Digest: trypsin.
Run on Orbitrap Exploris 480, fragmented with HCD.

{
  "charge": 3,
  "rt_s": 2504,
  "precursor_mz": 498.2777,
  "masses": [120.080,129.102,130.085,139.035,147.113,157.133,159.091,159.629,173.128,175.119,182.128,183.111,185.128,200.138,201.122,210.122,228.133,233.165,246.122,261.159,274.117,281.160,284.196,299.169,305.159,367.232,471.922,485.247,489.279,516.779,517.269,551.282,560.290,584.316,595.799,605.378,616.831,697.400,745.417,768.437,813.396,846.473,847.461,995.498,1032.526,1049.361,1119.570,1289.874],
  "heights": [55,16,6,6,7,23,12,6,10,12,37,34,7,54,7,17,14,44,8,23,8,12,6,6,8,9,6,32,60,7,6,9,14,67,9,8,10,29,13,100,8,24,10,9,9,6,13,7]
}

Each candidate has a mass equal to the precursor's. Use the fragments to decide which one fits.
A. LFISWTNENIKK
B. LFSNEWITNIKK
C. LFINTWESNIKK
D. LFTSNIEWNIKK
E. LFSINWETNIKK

Answer: A
Counting the matched b and y ions gives 8 for A, 3 for B, 5 for C, 3 for D and 4 for E.

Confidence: high
Assignments: 120.080 F immonium | 233.165 a2 | 846.473 y7 | 261.159 b2 | 129.102 y1-18 | 560.290 y9^2+ | 1119.570 y9 | 745.417 y6 | 159.091 W immonium | 616.831 y10^2+ | 551.282 y9-18^2+ | 516.779 y8^2+ | 147.113 y1 | 130.085 y1-17